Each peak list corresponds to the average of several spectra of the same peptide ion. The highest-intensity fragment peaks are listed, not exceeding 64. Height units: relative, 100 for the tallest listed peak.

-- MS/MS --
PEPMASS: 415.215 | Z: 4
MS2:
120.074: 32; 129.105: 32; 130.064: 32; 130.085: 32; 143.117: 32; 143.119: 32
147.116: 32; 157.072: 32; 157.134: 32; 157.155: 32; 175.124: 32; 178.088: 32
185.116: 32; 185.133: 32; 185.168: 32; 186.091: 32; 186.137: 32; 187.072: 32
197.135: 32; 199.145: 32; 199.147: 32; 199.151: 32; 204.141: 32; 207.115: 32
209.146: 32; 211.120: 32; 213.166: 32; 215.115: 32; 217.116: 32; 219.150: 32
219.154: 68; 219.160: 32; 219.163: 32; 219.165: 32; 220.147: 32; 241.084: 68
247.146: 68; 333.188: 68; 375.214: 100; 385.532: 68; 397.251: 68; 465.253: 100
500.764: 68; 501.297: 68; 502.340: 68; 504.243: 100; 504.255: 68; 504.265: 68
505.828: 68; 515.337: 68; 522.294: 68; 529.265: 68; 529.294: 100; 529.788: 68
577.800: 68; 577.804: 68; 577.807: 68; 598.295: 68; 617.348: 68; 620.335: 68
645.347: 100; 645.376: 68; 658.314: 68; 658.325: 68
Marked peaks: 147.116 y1 | 204.141 y2 | 465.253 y8++ | 500.764 y9++ | 529.265 y10++ | 577.804 y11++ | 385.532 y11+++ | 504.265 y14+++ | 247.146 b2 | 375.214 b3 | 504.243 b4 | 658.325 b6 | 129.105 y1-H2O | 130.085 y1-NH3 | 219.150 a2
Likeliest peptide: FVQEPGAVDVHM(ox)KGK (very high, 99%)
Modifications: oxidation on M12
Formula: C73H116N20O22S
Cleavages seen: 9 of 14
From protein: Indolin-2-one monooxygenase (CYP71C2, Q43255)
Protein positions: 452-466
Taxon: Zea mays
Order not fixed by the main ion series: V8-K13

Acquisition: Sample origin: Zea mays. These are CID spectra.